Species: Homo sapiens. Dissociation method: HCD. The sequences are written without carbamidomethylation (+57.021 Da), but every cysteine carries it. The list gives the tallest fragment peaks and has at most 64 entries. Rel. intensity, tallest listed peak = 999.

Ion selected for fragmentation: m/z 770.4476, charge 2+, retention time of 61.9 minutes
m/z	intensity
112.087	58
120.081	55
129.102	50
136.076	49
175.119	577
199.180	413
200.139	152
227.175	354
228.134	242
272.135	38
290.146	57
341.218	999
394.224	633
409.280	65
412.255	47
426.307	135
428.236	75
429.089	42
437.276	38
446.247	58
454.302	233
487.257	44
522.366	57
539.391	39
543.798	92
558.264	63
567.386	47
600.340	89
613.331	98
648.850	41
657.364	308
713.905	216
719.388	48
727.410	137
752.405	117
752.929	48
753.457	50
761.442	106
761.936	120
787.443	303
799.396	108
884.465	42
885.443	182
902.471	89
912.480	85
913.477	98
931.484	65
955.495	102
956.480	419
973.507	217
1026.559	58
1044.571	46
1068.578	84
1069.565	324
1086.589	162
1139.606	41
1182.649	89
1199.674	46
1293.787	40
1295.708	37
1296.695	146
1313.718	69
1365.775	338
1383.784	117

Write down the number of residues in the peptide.
The peptide is 13 residues long.

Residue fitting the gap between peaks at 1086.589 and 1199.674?
The spacing of 113.085 matches leucine or isoleucine (L/I), whose residue mass is 113.084.

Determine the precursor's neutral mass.
M = (m/z − 1.00728) × 2 = 1538.881 Da.

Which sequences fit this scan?
LLNLLADLVERDR
Match confidence: high, 99%

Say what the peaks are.
b3+ (341.218), y6++ (394.224), y1+ (175.119), y8-NH3+ (956.480), a2+ (199.180), b2+ (227.175), b12+ (1365.775), y9-NH3+ (1069.565), y11++ (657.364), y6+ (787.443), int. LN (228.134), b4+ (454.302), y8+ (973.507), y12++ (713.905), y7-NH3+ (885.443), y9+ (1086.589), int. LN-CO (200.139), y11-NH3+ (1296.695), a4+ (426.307), prec-NH3++ (761.936), prec-H2O++ (761.442), y8-H2O+ (955.495), y9++ (543.798), y7+ (902.471), y10++ (600.340), y10-NH3+ (1182.649), y9-H2O+ (1068.578), y3-H2O+ (428.236), y11+ (1313.718), y4-NH3+ (558.264), imm R-NH3 (112.087), y3+ (446.247), y2+ (290.146), b7+ (753.457), b5+ (567.386), int. NLLA (412.255), y10+ (1199.674), y8++ (487.257), y7-H2O+ (884.465), y11-NH3++ (648.850), a5+ (539.391), y2-H2O+ (272.135), b4-NH3+ (437.276), y11-H2O+ (1295.708)

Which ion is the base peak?
m/z 341.218 corresponds to b3+, i.e. the first 3 residues (LLN), charge 1+.

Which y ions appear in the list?
y1, y2, y3, y6, y7, y8, y9, y10, y11 and y12.